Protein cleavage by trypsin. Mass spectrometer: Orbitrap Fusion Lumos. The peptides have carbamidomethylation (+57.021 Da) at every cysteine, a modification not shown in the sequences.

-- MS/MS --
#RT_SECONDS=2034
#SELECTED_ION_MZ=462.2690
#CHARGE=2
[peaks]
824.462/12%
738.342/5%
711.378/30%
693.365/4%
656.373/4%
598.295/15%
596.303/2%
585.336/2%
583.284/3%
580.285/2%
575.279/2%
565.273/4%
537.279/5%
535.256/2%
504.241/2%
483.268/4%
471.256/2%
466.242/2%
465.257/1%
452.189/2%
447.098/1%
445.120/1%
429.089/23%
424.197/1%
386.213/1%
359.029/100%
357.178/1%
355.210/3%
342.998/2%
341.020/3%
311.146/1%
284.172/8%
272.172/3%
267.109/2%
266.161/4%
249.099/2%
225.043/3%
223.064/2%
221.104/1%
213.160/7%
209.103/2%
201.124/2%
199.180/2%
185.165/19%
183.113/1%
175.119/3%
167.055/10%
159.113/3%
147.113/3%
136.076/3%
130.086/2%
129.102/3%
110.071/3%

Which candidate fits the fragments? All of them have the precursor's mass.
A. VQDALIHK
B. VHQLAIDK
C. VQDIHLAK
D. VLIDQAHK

The answer is D, VLIDQAHK. How many b and y ions does each candidate match? 3 for A, 2 for B, 2 for C and 8 for D.

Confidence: very strong, 99%
Identified fragments: 110.071 immonium H, 129.102 y1-H2O, 130.086 y1-NH3, 147.113 y1, 185.165 a2, 213.160 b2, 266.161 y2-H2O, 284.172 y2, 355.210 y3, 357.178 internal IDQ, 452.189 internal DQAH, 465.257 y4-H2O, 466.242 y4-NH3, 483.268 y4, 580.285 y5-H2O, 598.295 y5, 693.365 y6-H2O, 711.378 y6, 824.462 y7